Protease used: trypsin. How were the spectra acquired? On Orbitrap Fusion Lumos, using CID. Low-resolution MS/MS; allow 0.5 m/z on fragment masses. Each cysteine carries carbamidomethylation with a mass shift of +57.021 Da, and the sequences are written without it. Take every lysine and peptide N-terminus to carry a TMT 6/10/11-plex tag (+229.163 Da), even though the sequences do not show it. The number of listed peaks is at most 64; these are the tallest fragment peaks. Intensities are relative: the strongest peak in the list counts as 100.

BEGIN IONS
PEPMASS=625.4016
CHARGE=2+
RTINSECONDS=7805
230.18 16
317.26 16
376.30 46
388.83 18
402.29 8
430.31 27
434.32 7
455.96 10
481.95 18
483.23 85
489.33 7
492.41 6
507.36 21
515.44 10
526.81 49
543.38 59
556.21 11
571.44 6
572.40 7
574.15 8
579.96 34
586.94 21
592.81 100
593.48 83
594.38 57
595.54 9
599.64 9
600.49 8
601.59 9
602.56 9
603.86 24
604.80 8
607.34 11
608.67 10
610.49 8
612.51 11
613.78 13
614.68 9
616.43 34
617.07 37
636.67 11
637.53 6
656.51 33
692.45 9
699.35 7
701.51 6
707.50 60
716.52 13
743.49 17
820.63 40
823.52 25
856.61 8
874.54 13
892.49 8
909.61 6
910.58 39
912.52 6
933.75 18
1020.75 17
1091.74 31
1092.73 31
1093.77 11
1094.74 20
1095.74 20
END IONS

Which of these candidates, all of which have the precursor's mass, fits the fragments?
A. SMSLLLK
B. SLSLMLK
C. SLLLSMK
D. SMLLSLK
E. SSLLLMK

Candidate C: SLLLSMK. Matched b and y ions by option: 6 for A, 7 for B, 12 for C, 5 for D and 6 for E.

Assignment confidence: 99%
Peak annotations: 317.26 (b(1)), 376.30 (y(1)), 402.29 (a(2)), 430.31 (b(2)), 489.33 (y(2)-H2O), 507.36 (y(2)), 515.44 (a(3)), 543.38 (b(3)), 616.43 (p-H2O(2+)), 656.51 (b(4)), 707.50 (y(4)), 743.49 (b(5)), 820.63 (y(5)), 856.61 (b(6)-H2O), 874.54 (b(6)), 933.75 (y(6))